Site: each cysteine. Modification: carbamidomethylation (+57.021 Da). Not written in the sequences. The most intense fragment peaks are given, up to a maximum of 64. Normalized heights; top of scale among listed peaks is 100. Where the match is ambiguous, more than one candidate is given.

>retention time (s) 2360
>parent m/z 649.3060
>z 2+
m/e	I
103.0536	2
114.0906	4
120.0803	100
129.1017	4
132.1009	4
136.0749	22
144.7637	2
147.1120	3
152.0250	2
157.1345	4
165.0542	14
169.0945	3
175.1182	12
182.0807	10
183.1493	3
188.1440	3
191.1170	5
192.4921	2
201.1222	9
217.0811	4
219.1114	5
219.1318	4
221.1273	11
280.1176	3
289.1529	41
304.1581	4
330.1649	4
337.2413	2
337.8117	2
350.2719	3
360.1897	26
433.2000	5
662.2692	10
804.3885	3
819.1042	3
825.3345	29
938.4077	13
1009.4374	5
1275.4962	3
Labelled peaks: 175.1182 is y1 +R, 304.1581 is y2 +E, 433.2000 is y3 +E, 662.2692 is y5 +ND, 825.3345 is y6 +Y, 938.4077 is y7 +L, 1009.4374 is y8 +A, 289.1529 is b2 +(ac)-VF, 360.1897 is b3 +A, 114.0906 is a1, 191.1170 is FA-CO internal, 219.1114 is FA internal, 120.0803 is immonium F, 136.0749 is immonium Y
Matches:
1) (ac)-VFALYNDEER | very high, 99%
Modified residues: acetylation on the N-terminus
Chemical formula: C58H84N14O20
Theoretical neutral mass: 1296.5986 Da
Precursor error: -0.9 ppm
Intensity explained: 72%
Protein match: Nidogen-2 (NID2, Q14112)
Position in protein: 729-738
Neutral mass: 1296.597 Da

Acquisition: Species of origin: Homo sapiens. Recorded for this sample: run type: fraction series; material: post-mortem brain tissue; clinical group: dementia; fraction: ERLIC fraction 11. Proteolytic enzyme: trypsin. Fragmented using HCD.